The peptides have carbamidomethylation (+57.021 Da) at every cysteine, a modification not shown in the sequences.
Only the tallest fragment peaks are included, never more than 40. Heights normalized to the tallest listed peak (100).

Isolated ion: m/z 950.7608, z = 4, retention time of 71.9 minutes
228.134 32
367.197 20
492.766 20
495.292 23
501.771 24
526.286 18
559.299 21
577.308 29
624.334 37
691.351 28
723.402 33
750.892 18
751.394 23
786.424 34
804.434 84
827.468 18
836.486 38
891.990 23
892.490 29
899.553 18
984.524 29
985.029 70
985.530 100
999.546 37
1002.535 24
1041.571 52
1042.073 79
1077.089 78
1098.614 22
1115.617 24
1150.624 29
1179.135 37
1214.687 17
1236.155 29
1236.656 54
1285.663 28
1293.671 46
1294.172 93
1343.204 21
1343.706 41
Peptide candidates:
1. INPQHTIPTLVDNGFALWESRAIQVYLVEKYGK, probability 0.99
Modifications: none
Formula: C176H271N45O49
Theoretical neutral mass: 3799.0097 Da
Mass error: +1.1 ppm
Stretches of unproven order: I1-N2, P3-T6, P8-T9, S20-Q24, Y31-K33
Assignments:
228.13: b(2)
367.20: y(3)
492.77: b(9)-H2O²⁺
495.29: y(4)
501.77: b(9)²⁺
526.29: int. PTLVD
577.31: int. PQHTI
624.33: y(5)
691.35: b(6)
723.40: y(6)
750.89: b(14)²⁺
751.39: b(14)²⁺ M+1
786.42: y(20)³⁺
804.43: b(7)
827.47: y(14)²⁺
836.49: y(7)
891.99: y(15)²⁺
892.49: y(15)²⁺ M+1
984.52: b(9)-H2O
985.03: y(16)²⁺
985.53: y(16)²⁺ M+1
999.55: y(8)
1002.54: b(9)
1041.57: y(17)²⁺
1042.07: y(17)²⁺ M+1
1077.09: y(18)²⁺
1098.61: y(9)
1115.62: b(10)
1150.62: y(19)²⁺
1179.14: y(20)²⁺
1214.69: b(11)
1236.16: y(21)²⁺
1236.66: y(21)²⁺ M+1
1293.67: y(22)²⁺
1294.17: y(22)²⁺ M+1
1343.20: y(23)²⁺
1343.71: y(23)²⁺ M+1

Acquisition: Sample from Drosophila melanogaster. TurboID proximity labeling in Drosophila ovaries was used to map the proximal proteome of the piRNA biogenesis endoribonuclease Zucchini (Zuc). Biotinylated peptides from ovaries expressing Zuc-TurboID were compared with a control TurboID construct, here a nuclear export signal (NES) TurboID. Sample details: material: ovary; extract: streptavidin-enriched biotinylated peptides. The sample was digested using trypsin. Acquisition details: instrument Orbitrap Eclipse, fragmentation HCD.